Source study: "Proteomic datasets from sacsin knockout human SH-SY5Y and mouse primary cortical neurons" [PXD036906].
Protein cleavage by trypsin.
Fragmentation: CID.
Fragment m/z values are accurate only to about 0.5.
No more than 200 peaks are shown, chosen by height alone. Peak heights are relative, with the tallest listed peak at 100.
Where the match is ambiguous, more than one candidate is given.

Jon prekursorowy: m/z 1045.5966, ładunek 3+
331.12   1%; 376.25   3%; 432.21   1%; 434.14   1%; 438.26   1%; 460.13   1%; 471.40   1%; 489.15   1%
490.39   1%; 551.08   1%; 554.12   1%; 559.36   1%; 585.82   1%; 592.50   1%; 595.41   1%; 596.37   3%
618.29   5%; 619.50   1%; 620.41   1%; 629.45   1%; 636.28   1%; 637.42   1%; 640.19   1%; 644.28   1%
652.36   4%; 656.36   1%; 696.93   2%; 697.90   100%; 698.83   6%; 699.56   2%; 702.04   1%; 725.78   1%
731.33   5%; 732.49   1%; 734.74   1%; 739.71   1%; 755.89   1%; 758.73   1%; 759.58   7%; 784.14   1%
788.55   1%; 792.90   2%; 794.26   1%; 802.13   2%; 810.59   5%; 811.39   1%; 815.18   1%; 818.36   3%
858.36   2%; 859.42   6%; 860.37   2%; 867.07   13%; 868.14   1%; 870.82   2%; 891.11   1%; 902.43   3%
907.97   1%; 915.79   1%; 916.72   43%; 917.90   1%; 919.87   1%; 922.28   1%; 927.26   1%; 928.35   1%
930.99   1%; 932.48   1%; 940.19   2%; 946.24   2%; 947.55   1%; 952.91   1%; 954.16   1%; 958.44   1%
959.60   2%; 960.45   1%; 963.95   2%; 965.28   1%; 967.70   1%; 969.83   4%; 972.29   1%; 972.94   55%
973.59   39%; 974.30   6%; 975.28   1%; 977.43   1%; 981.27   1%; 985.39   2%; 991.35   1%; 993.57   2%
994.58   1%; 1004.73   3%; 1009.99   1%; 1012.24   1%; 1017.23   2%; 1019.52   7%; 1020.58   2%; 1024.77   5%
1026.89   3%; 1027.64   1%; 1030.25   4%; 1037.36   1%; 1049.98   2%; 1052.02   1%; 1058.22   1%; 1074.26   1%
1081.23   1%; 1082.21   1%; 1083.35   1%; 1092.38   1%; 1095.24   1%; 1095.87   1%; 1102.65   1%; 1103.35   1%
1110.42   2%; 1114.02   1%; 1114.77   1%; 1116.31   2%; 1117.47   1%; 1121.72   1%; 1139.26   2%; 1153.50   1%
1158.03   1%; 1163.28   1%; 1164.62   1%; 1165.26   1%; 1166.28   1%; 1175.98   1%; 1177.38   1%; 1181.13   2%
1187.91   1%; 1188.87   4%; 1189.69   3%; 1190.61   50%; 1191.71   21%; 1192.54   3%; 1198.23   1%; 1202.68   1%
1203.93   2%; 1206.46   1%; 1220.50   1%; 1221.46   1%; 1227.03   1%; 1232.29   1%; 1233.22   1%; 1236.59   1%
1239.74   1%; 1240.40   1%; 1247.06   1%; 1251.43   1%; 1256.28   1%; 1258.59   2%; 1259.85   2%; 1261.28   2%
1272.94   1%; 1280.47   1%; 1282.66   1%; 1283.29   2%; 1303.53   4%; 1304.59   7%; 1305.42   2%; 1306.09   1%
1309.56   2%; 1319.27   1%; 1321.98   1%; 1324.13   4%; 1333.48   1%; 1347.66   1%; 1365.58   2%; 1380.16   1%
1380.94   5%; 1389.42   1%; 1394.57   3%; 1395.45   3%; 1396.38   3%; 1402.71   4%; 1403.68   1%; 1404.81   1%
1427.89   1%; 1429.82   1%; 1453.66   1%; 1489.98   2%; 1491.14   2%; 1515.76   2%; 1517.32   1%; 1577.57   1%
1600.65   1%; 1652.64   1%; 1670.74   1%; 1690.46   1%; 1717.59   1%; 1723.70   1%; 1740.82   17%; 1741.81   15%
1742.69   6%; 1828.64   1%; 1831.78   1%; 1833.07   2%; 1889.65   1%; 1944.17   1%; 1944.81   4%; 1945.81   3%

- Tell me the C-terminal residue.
  K = lysine.

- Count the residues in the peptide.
  Its length is 22 residues.

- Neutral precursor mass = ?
  The m/z less the proton mass (1.00728), all multiplied by 3, is 3133.768 Da.

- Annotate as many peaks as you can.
  y1 +K(tmt) 376.25
y3 +EL 618.29
y4 +L 731.33
y6 +GA 859.42
y9 +PFS 1190.61
y10 +I 1303.53
y10(2+) 652.36
y11 +V 1402.71
y15 1740.82
y15(2+) 870.82
y18(2+) +K(tmt)YD 1188.87
b7 1394.57
b7(2+) 697.90
b11(2+) 867.07
b12(2+) +V 916.72
b13(2+) +I 972.94
b20(2+) 1324.13
y4 M+1 732.49
y6 M+1 860.37
y9 M+1 1191.71
y11 M+1 1403.68
y15 M+1 1741.81

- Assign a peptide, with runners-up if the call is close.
  #1 (tmt)-EWVDK(tmt)YDPGALVIPFSGALELK(tmt) 99%

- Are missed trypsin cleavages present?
  The peptide has 1, after K5.

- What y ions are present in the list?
  y1, y3, y4, y6, y9, y10, y11, y15 and y18.